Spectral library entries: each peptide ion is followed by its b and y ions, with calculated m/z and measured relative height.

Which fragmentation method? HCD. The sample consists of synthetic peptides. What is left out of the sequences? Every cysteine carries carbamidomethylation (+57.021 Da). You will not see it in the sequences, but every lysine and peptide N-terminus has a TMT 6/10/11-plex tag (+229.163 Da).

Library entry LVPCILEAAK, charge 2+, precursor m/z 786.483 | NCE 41
peak 343.254 / 100.0 [b(1)+]
peak 376.276 / 23.0 [y(1)+]
peak 442.323 / 58.0 [b(2)+]
peak 447.313 / 14.0 [y(2)+]
peak 518.350 / 23.0 [y(3)+]
peak 647.393 / 16.0 [y(4)+]
peak 699.406 / 7.0 [b(4)+]
peak 760.477 / 15.0 [y(5)+]
peak 812.490 / 5.0 [b(5)+]
peak 873.561 / 6.0 [y(6)+]
peak 925.574 / 1.0 [b(6)+]
peak 1033.591 / 5.0 [y(7)+]
peak 1054.617 / 5.0 [b(7)+]
peak 1125.654 / 2.0 [b(8)+]
peak 1130.644 / 34.0 [y(8)+]
peak 1229.713 / 3.0 [y(9)+]

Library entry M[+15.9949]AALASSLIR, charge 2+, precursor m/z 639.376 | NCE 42
peak 175.119 / 100.0 [y(1)+]
peak 288.203 / 9.0 [y(2)+]
peak 377.206 / 6.0 [b(1)+]
peak 401.287 / 6.0 [y(3)+]
peak 448.243 / 4.0 [b(2)+]
peak 488.319 / 9.0 [y(4)+]
peak 519.280 / 8.0 [b(3)+]
peak 575.351 / 6.0 [y(5)+]
peak 632.364 / 16.0 [b(4)+]
peak 646.388 / 10.0 [y(6)+]
peak 703.401 / 4.0 [b(5)+]
peak 759.472 / 12.0 [y(7)+]
peak 790.433 / 2.0 [b(6)+]
peak 830.509 / 17.0 [y(8)+]
peak 877.465 / 6.0 [b(7)+]
peak 901.547 / 36.0 [y(9)+]

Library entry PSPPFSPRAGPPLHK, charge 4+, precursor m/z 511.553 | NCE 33
peak 257.171 / 72.0 [y(2)++]
peak 376.276 / 46.0 [y(1)+]
peak 410.766 / 2.0 [y(5)++]
peak 414.255 / 13.0 [b(2)+]
peak 474.795 / 2.0 [y(7)++]
peak 511.308 / 16.0 [b(3)+]
peak 513.335 / 51.0 [y(2)+]
peak 543.986 / 10.0 [y(13)+++]
peak 548.311 / 1.0 [b(8)++]
peak 556.646 / 2.0 [b(14)+++]
peak 601.372 / 4.0 [y(9)++]
peak 612.340 / 100.0 [b(10)++]
peak 626.419 / 6.0 [y(3)+]
peak 644.888 / 4.0 [y(10)++]
peak 660.867 / 6.0 [b(11)++]
peak 709.393 / 4.0 [b(12)++]
peak 718.422 / 4.0 [y(11)++]
peak 723.471 / 2.0 [y(4)+]
peak 755.429 / 2.0 [b(5)+]
peak 765.935 / 34.0 [b(13)++]
peak 766.949 / 20.0 [y(12)++]
peak 815.475 / 3.0 [y(13)++]
peak 858.991 / 2.0 [y(14)++]